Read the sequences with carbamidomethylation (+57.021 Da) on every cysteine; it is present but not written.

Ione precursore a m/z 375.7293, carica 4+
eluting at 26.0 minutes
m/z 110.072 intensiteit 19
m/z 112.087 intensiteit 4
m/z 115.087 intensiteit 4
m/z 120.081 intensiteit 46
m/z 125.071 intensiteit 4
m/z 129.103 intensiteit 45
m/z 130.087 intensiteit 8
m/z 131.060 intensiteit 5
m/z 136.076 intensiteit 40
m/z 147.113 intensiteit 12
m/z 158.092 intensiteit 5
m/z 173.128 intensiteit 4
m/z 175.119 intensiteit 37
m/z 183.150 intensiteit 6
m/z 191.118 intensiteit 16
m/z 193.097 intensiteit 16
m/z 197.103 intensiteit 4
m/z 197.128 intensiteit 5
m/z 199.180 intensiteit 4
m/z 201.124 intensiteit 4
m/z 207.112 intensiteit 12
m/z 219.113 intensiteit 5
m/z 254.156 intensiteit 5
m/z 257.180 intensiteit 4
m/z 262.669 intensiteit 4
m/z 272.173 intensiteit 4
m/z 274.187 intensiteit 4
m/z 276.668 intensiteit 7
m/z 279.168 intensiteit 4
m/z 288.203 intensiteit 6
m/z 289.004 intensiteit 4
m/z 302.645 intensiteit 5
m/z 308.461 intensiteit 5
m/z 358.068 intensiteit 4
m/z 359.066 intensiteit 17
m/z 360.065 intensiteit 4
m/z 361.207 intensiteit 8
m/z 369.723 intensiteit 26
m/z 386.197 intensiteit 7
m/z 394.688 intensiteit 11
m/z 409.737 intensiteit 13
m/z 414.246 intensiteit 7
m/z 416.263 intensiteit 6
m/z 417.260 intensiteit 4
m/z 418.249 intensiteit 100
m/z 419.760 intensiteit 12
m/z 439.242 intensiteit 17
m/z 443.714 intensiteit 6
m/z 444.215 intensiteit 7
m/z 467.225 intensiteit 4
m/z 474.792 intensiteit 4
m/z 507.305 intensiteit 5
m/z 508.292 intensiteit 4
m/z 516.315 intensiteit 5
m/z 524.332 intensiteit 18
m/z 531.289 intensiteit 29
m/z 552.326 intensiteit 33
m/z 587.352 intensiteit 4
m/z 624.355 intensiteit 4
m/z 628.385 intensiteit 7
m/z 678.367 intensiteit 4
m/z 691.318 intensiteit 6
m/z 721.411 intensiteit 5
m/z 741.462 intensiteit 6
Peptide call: GRPQLLPPARPAAR [fairly high]
Chemical formula: C66H114N24O16
Intensity explained: 40%
Cleavages seen: 6 of 13
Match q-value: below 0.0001
Identified fragments:
112.087  R-NH3 immonium
158.092  y1-NH3
175.119  y1
197.103  b2-NH3
276.668  b5++
279.168  y8+++
361.207  y7-NH3++
369.723  y7++
409.737  y8-NH3++
414.246  y4
418.249  y8++
439.242  b4
474.792  y9++
524.332  a5
552.326  b5
624.355  y6-NH3
721.411  y7-NH3

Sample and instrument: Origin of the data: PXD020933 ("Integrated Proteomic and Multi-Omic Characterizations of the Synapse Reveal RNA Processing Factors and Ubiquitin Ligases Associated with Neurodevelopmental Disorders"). Organisms in this study: Homo sapiens and Mus musculus. Experimental condition: strain: hiPSC-derived induced neurons; material: induced neurons; time: 3 weeks; extract: postsynaptic density fraction. The digest was prepared with trypsin. Acquired on Q Exactive with HCD.